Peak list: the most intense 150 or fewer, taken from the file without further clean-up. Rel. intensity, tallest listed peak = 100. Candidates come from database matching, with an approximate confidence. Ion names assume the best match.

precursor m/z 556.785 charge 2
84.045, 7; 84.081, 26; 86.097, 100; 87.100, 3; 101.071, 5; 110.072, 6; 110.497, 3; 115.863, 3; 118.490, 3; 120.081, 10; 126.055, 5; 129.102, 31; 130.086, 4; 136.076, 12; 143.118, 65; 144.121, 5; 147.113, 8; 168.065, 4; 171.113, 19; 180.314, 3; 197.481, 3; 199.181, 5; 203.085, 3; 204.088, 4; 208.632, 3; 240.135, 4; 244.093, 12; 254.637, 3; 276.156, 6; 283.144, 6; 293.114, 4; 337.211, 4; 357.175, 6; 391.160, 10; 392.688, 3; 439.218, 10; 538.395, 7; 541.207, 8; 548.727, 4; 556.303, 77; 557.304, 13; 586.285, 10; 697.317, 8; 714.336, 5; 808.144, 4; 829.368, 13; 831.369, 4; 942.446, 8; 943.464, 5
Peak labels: 84.045 (imm E-H2O); 84.081 (imm K-NH3); 86.097 (imm L/I); 87.100 (imm L/I 13C); 101.071 (imm Q); 120.081 (imm F); 129.102 (y1-H2O); 130.086 (y1-NH3); 136.076 (imm Y); 143.118 (a2); 144.121 (a2 13C); 147.113 (y1); 171.113 (b2); 244.093 (internal-DQ); 276.156 (y2); 293.114 (internal-YE); 357.175 (internal-LDQ); 391.160 (internal-DQF); 439.218 (y3); 586.285 (y4); 697.317 (y5-NH3); 714.336 (y5); 829.368 (y6); 942.446 (y7); 943.464 (y7 13C)
Proposed peptides:
1. GLLDQFYEK, secure
PTMs: none
Calculated mass: 1111.5550 Da
Backbone bonds with an ion: 7 of 8

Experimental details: Sample organism: Homo sapiens. Recorded for this sample: material: kidney tumour tissue; clinical group: renal cell carcinoma; extract: HLA class I immunopeptides (W6/32 immunoprecipitation); fraction: 5. Data were acquired on peptides that had not been treated with a protease. The peptides were measured on Q Exactive HF.